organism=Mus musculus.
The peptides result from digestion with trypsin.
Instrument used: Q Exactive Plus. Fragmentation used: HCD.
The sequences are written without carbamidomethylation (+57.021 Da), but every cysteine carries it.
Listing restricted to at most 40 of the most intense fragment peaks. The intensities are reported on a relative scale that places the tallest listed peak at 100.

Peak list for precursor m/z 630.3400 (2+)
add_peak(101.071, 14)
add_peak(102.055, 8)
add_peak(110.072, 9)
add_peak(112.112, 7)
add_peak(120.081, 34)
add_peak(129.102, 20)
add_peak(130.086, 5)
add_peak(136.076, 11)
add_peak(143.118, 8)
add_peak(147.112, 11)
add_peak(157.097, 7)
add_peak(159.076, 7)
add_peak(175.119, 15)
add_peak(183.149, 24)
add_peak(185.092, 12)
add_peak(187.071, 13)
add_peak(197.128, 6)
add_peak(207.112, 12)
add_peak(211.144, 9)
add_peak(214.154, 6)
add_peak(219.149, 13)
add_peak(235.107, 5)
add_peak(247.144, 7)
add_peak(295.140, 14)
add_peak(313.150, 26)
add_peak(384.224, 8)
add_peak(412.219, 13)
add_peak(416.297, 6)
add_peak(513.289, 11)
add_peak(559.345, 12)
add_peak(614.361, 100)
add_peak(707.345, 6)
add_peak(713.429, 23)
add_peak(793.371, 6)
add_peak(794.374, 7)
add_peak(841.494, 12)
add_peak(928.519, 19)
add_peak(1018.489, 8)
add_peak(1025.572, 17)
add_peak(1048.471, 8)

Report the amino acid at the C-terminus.
Arginine (R)

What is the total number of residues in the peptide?
11 residues long.

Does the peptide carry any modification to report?
None to report.

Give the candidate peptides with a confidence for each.
FSPSQVPIQTR
Match probability: 99%

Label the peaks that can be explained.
{"614.36": "y5", "120.08": "immonium F", "313.15": "int(PSQ)", "183.15": "int(PI-CO)", "713.43": "y6", "928.52": "y8", "1025.57": "y9", "175.12": "y1", "295.14": "int(PSQ-H2O)", "101.07": "immonium Q", "412.22": "int(PSQV)", "841.49": "y7", "207.11": "a2", "185.09": "int(SP)", "513.29": "y9^2", "211.14": "int(PI)", "157.10": "int(SP-CO)", "197.13": "int(VP)", "235.11": "b2"}

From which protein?
Calmodulin-regulated spectrin-associated protein 2 (Camsap2, Q8C1B1), residues 991 to 1001.

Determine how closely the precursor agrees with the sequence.
The deviation from the calculated m/z of 630.3408 is -1.2 ppm.